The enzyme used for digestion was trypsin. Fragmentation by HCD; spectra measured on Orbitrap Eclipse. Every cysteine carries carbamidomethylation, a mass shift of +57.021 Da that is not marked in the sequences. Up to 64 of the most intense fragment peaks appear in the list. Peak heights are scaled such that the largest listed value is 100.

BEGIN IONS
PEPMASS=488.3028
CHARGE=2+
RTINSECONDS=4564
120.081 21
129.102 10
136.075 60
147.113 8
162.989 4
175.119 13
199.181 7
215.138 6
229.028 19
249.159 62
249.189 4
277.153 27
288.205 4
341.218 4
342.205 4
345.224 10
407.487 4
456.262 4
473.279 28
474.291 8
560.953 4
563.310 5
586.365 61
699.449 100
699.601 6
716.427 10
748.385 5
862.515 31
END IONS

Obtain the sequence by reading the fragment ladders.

Taking the precursor at m/z 488.3028 with its charge of 2+, we get a neutral mass of 974.591 Da.

y series, C-terminal residue first, counted from water plus a proton (19.018):
y1 175.119: +156.101 = R
y2 288.205: +113.086 = L/I
y3 345.224: +57.019 = G
y4 473.279: +128.055 = Q
y5 586.365: +113.086 = L/I
y6 699.449: +113.084 = L/I
y7 862.515: +163.066 = Y
Beyond the last y ion, up to the whole peptide (MH+): 113.08 = L/I

The matching sequence is LYLLQGIR, which has a calculated mass of 974.591 Da. Caveat: nothing in these steps tells L from I.

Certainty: 0.99
Peak labels: 175.119 -> y1, 288.205 -> y2, 345.224 -> y3, 473.279 -> y4, 586.365 -> y5, 699.449 -> y6, 862.515 -> y7, 277.153 -> b2, 456.262 -> y4-NH3, 249.159 -> a2, 136.075 -> imm(Y)